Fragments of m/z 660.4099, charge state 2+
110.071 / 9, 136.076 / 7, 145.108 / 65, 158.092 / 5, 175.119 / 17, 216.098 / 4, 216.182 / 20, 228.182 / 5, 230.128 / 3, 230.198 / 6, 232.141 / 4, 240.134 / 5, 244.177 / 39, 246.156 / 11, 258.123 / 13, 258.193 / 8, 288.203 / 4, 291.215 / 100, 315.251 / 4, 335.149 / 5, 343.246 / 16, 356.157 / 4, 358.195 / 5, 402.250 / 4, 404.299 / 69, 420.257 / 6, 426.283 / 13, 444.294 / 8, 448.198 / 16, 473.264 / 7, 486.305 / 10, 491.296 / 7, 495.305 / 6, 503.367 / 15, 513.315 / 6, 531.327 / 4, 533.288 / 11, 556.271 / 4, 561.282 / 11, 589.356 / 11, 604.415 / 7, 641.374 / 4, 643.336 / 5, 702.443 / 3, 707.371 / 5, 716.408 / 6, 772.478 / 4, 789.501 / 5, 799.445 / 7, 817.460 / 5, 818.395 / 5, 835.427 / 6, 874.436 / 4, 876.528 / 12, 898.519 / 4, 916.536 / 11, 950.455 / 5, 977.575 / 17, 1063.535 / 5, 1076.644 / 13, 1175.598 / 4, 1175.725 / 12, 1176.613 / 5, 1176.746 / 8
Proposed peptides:
#1 [+144.1021]-VVTSQGTVIK[+144.1021]	99%
Monoisotopic mass: 1318.8064 Da; Backbone bonds with an ion: 8 of 9; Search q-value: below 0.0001; Measured neutral mass: 1318.805 Da; Stretches of unproven order: Q5-G6
What each peak is:
mz,ion
291.215,y1 +K[+144.1021]
404.299,y2 +I
503.367,y3 +V
604.415,y4 +T
789.501,y6 +QG
876.528,y7 +S
977.575,y8 +T
1076.644,y9 +V
244.177,b1 +[+144.1021]-V
343.246,b2 +V
444.294,b3 +T
531.327,b4 +S
716.408,b6 +QG
817.460,b7 +T
426.283,b3-H2O
513.315,b4-H2O
641.374,b5-H2O
799.445,b7-H2O
898.519,b8-H2O
216.182,a1
315.251,a2
216.098,internal SQ
145.108,whole tag

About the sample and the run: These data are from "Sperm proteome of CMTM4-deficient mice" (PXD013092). This sample is of Mus musculus origin. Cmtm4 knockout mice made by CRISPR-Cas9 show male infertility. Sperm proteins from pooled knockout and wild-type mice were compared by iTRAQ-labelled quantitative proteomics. Conditions of this sample: material: sperm; itraq mix: Cmtm4 knockout and wild type. Enzyme: trypsin. Which instrument? Q Exactive.